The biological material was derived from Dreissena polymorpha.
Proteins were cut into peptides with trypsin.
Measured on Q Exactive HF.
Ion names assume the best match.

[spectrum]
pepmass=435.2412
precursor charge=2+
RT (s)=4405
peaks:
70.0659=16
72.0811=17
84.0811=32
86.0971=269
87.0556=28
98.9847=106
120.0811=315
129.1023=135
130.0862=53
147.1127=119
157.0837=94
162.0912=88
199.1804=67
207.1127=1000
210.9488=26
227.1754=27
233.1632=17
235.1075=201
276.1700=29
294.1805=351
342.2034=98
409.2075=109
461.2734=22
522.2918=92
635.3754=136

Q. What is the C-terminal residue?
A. That is lysine (K).

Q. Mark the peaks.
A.
  84.08 K-NH3 immonium
  86.10 L/I immonium
  120.08 F immonium
  129.10 y1-H2O
  130.09 y1-NH3
  147.11 y1
  199.18 int. LL-CO
  207.11 a2
  227.18 int. LL
  235.11 b2
  276.17 y2-H2O
  294.18 y2
  342.20 int. LLD
  409.21 y3
  461.27 b4
  522.29 y4
  635.38 y5

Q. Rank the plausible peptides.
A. SFLLDFK
How sure: firm, 99%

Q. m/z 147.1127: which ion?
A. That peak, m/z 147.1127, is y1: the last residue (K), charge 1+.

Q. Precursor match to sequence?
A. Error -1.8 ppm vs. calculated m/z 435.2420.